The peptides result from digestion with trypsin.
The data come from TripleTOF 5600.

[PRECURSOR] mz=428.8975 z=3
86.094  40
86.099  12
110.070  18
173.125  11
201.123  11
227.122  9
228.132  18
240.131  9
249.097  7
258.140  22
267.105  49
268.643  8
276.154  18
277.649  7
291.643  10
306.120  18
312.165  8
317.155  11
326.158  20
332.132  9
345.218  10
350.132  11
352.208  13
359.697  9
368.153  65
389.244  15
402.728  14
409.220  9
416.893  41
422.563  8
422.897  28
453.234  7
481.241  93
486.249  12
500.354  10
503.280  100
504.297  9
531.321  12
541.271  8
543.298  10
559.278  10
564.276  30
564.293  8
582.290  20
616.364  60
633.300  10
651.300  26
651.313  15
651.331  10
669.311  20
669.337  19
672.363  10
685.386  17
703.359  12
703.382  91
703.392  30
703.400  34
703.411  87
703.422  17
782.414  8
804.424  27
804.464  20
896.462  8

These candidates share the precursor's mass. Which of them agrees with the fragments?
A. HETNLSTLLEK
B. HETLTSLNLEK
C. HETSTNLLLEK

B, that is, HETLTSLNLEK.

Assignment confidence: almost certain
Peak identities:
86.094 imm. L/I
110.070 imm. H
201.123 internal SL
228.132 internal LN
249.097 b2-H2O
258.140 y2-H2O
267.105 b2
276.154 y2
291.643 b5++
326.158 b6-H2O++
352.208 y6++
368.153 b3
389.244 y3
402.728 y7++
422.897 prec-H2O+++
481.241 b4
486.249 y4-NH3
503.280 y4
564.276 b5-H2O
582.290 b5
616.364 y5
651.313 b6-H2O
669.311 b6
685.386 y6-H2O
703.400 y6
782.414 b7
896.462 b8